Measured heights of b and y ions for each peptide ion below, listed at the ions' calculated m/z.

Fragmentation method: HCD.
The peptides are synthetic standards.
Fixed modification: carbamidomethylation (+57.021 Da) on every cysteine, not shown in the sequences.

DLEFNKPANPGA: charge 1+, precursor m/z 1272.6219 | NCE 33
mz[229.118]=49.0 [b2];
mz[244.129]=29.0 [y3];
mz[358.161]=100.0 [b3];
mz[505.229]=22.0 [b4];
mz[526.262]=49.0 [y6];
mz[619.272]=14.0 [b5];
mz[654.357]=26.0 [y7];
mz[747.367]=11.0 [b6];
mz[768.400]=9.0 [y8];
mz[844.420]=11.0 [b7];
mz[915.468]=24.0 [y9];
mz[1029.500]=22.0 [b9];
mz[1044.511]=1.0 [y10];
mz[1126.553]=1.0 [b10];
mz[1157.595]=3.0 [y11];
mz[1183.574]=2.0 [b11]

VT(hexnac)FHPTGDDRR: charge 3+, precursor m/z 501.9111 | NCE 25
mz[175.119]=53.0 [y1];
mz[223.627]=63.0 [y3++];
mz[331.220]=100.0 [y2];
mz[408.702]=57.0 [y7++];
mz[446.247]=45.0 [y3];
mz[477.231]=43.0 [y8++];
mz[550.765]=60.0 [y9++];
mz[551.271]=52.0 [b3];
mz[816.396]=41.0 [y7]

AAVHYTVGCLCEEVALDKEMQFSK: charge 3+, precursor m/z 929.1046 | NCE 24
mz[147.113]=13.3 [y1];
mz[234.145]=21.3 [y2];
mz[379.209]=48.0 [b4];
mz[381.213]=17.3 [y3];
mz[449.229]=16.0 [y7++];
mz[542.272]=48.0 [b5];
mz[563.284]=6.7 [y9++];
mz[598.803]=16.0 [y10++];
mz[616.781]=8.0 [b11++];
mz[640.312]=12.0 [y5];
mz[643.320]=14.7 [b6];
mz[648.337]=14.7 [y11++];
mz[681.302]=9.3 [b12++];
mz[742.388]=26.7 [b7];
mz[745.824]=24.0 [b13++];
mz[769.355]=12.0 [y6];
mz[777.379]=5.3 [y13++];
mz[795.358]=9.3 [b14++];
mz[799.410]=13.3 [b8];
mz[830.877]=12.0 [b15++];
mz[857.395]=13.3 [y14++];
mz[887.419]=13.3 [b16++];
mz[897.450]=25.3 [y7];
mz[913.937]=8.0 [y15++];
mz[944.932]=5.3 [b17++];
mz[959.440]=9.3 [b9];
mz[993.952]=14.7 [y16++];
mz[1012.477]=22.7 [y8];
mz[1022.463]=61.3 [y17++];
mz[1071.997]=34.7 [y18++];
mz[1072.524]=46.7 [b10];
mz[1073.501]=14.7 [b19++];
mz[1122.521]=96.0 [y19++];
mz[1125.561]=28.0 [y9];
mz[1139.021]=8.0 [b20++];
mz[1196.598]=28.0 [y10];
mz[1203.050]=9.3 [b21++];
mz[1204.053]=100.0 [y20++];
mz[1272.582]=17.3 [y21++];
mz[1276.585]=6.7 [b22++];
mz[1295.666]=13.3 [y11];
mz[1361.598]=6.7 [b12];
mz[1424.709]=5.3 [y12];
mz[1490.640]=8.0 [b13];
mz[1589.709]=9.3 [b14];
mz[1888.857]=5.3 [b17]

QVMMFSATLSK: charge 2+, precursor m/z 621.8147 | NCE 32
mz[147.113]=25.0 [y1];
mz[228.134]=50.0 [b2];
mz[234.145]=42.0 [y2];
mz[347.229]=22.0 [y3];
mz[359.175]=15.0 [b3];
mz[442.731]=2.0 [y8++];
mz[448.277]=25.0 [y4];
mz[508.251]=1.0 [y9++];
mz[519.314]=18.0 [y5];
mz[606.346]=70.0 [y6];
mz[753.414]=100.0 [y7];
mz[884.455]=53.0 [y8];
mz[1015.495]=80.0 [y9];
mz[1096.517]=2.0 [b10];
mz[1114.563]=5.0 [y10]

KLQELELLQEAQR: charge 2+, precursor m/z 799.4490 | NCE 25
mz[175.119]=27.0 [y1];
mz[242.186]=27.0 [b2];
mz[303.178]=19.0 [y2];
mz[370.245]=34.0 [b3];
mz[374.215]=43.0 [y3];
mz[499.287]=29.0 [b4];
mz[503.257]=45.0 [y4];
mz[612.372]=51.0 [b5];
mz[612.845]=2.0 [b10++];
mz[631.316]=93.0 [y5];
mz[678.859]=32.0 [y11++];
mz[735.402]=20.0 [y12++];
mz[741.414]=44.0 [b6];
mz[744.400]=99.0 [y6];
mz[854.498]=45.0 [b7];
mz[857.484]=94.0 [y7];
mz[967.582]=42.0 [b8];
mz[986.527]=100.0 [y8];
mz[1095.641]=14.0 [b9];
mz[1099.611]=63.0 [y9];
mz[1224.683]=15.0 [b10];
mz[1228.653]=57.0 [y10];
mz[1295.721]=9.0 [b11];
mz[1356.712]=56.0 [y11];
mz[1423.779]=11.0 [b12];
mz[1469.796]=37.0 [y12]

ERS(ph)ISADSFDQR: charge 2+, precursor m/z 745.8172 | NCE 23
mz[175.119]=6.0 [y1];
mz[286.151]=7.0 [b2];
mz[303.178]=100.0 [y2];
mz[453.149]=5.0 [b3];
mz[652.305]=45.0 [y5];
mz[681.296]=17.0 [y11++];
mz[767.332]=8.0 [y6];
mz[838.369]=7.0 [y7];
mz[839.329]=17.0 [b7];
mz[925.401]=22.0 [y8];
mz[1038.485]=8.0 [y9];
mz[1188.457]=39.0 [b10]

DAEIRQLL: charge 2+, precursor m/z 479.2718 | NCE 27
mz[132.102]=55.0 [y1];
mz[187.071]=100.0 [b2];
mz[245.186]=19.0 [y2];
mz[316.114]=61.0 [b3];
mz[357.182]=34.0 [b6++];
mz[373.245]=2.0 [y3];
mz[386.240]=5.0 [y6++];
mz[413.725]=12.0 [b7++];
mz[421.758]=3.0 [y7++];
mz[429.198]=4.0 [b4];
mz[529.346]=65.0 [y4];
mz[585.299]=14.0 [b5];
mz[642.430]=91.0 [y5];
mz[713.358]=61.0 [b6];
mz[771.472]=90.0 [y6];
mz[826.442]=43.0 [b7];
mz[842.509]=1.0 [y7]

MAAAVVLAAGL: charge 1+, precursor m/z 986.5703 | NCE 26
mz[189.123]=2.0 [y2];
mz[260.160]=5.0 [y3];
mz[274.122]=3.0 [b3];
mz[331.198]=2.0 [y4];
mz[345.159]=13.0 [b4];
mz[444.228]=51.0 [b5];
mz[444.282]=7.0 [y5];
mz[543.296]=71.0 [b6];
mz[642.419]=3.0 [y7];
mz[656.380]=77.0 [b7];
mz[727.417]=100.0 [b8];
mz[798.454]=61.0 [b9];
mz[855.476]=27.0 [b10]

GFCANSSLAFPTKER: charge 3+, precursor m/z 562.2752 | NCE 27
mz[175.119]=5.0 [y1];
mz[205.097]=14.0 [b2];
mz[315.682]=7.0 [y5++];
mz[365.128]=12.0 [b3];
mz[389.216]=3.0 [y6++];
mz[424.735]=2.0 [y7++];
mz[481.277]=3.0 [y8++];
mz[524.793]=6.0 [y9++];
mz[568.309]=13.0 [y10++];
mz[625.330]=33.0 [y11++];
mz[630.357]=29.0 [y5];
mz[660.849]=62.0 [y12++];
mz[740.864]=100.0 [y13++];
mz[777.425]=15.0 [y6];
mz[848.462]=15.0 [y7];
mz[961.547]=5.0 [y8];
mz[1048.579]=4.0 [y9];
mz[1135.611]=1.0 [y10]

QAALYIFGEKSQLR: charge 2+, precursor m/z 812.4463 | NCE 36
mz[136.074]=14.0 [immonium Y];
mz[175.119]=14.0 [y1];
mz[200.103]=33.0 [b2];
mz[271.140]=47.0 [b3];
mz[288.203]=3.0 [y2];
mz[384.224]=13.0 [b4];
mz[409.230]=1.0 [y7++];
mz[416.262]=4.0 [y3];
mz[482.764]=8.0 [y8++];
mz[503.294]=12.0 [y4];
mz[539.306]=5.0 [y9++];
mz[547.287]=5.0 [b5];
mz[620.838]=3.0 [y10++];
mz[631.389]=20.0 [y5];
mz[677.380]=2.0 [y11++];
mz[760.431]=7.0 [y6];
mz[817.453]=53.0 [y7];
mz[964.521]=100.0 [y8];
mz[1077.605]=65.0 [y9];
mz[1240.668]=55.0 [y10];
mz[1353.753]=16.0 [y11];
mz[1424.790]=11.0 [y12];
mz[1495.827]=1.0 [y13]

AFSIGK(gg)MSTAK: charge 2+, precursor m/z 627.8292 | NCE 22
mz[147.113]=29.0 [y1];
mz[218.150]=9.0 [y2];
mz[219.113]=31.0 [b2];
mz[306.145]=33.0 [b3];
mz[406.230]=15.0 [y4];
mz[475.260]=18.0 [y8++];
mz[518.776]=100.0 [y9++];
mz[537.270]=23.0 [y5];
mz[592.311]=23.0 [y10++];
mz[718.388]=14.0 [b6];
mz[779.408]=14.0 [y6];
mz[836.429]=95.0 [y7];
mz[936.461]=12.0 [b8];
mz[949.514]=27.0 [y8];
mz[1036.546]=73.0 [y9];
mz[1037.508]=25.0 [b9]